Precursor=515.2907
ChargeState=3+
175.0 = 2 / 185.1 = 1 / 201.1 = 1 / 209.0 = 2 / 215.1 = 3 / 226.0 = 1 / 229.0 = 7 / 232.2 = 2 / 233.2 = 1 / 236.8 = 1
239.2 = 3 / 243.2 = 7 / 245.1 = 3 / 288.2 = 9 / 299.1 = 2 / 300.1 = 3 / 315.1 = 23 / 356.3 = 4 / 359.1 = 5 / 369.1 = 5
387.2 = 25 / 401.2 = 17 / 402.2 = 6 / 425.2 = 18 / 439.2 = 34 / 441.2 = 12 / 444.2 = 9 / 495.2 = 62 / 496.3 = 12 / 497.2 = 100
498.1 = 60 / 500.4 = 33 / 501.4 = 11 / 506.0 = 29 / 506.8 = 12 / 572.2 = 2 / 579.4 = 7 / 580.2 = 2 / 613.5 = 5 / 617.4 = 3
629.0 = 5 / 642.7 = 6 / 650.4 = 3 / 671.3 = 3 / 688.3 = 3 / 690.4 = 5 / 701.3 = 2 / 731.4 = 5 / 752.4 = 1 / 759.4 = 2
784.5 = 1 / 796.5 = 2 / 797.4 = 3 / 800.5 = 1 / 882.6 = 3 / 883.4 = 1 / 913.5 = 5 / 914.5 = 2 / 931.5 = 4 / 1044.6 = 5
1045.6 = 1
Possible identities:
1. IELSEEETLLVIR | 99%
PTMs: none
Monoisotopic mass: 1542.8505 Da
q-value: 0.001
Source protein: Transcription regulatory protein SNF2 (SNF2, P22082)
Residues: 969-981
Precursor neutral mass: 1542.850 Da
Stretches of unproven order: I1-E2, S4-E5, E7-T8, I12-R13
Peaks accounted for: y2 (288.2), y3 (387.2), y4 (500.4), y5 (613.5), b2 (243.2), b3 (356.3), b5 (572.2), b6 (701.3), b8 (931.5), b9 (1044.6), b10^2 (579.4), b11^2 (629.0), b4-H2O (425.2), b8-H2O (913.5), a2 (215.1), y4 M+1 (501.4), b8-H2O M+1 (914.5), b9 M+1 (1045.6)

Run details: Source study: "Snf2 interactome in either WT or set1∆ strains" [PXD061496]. The sample material stems from Saccharomyces cerevisiae. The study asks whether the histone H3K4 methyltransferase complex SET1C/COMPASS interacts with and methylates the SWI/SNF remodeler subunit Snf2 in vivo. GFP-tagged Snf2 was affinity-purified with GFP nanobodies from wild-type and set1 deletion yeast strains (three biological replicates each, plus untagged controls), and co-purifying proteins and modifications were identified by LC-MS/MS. Conditions of this sample: material: Snf2-GFP affinity purification; extract: GFP nanobody pull-down, in-gel trypsin digest. Cleaved with trypsin. The instrument was Orbitrap Fusion. Fragments were measured at unit resolution, so match them within 0.5 m/z.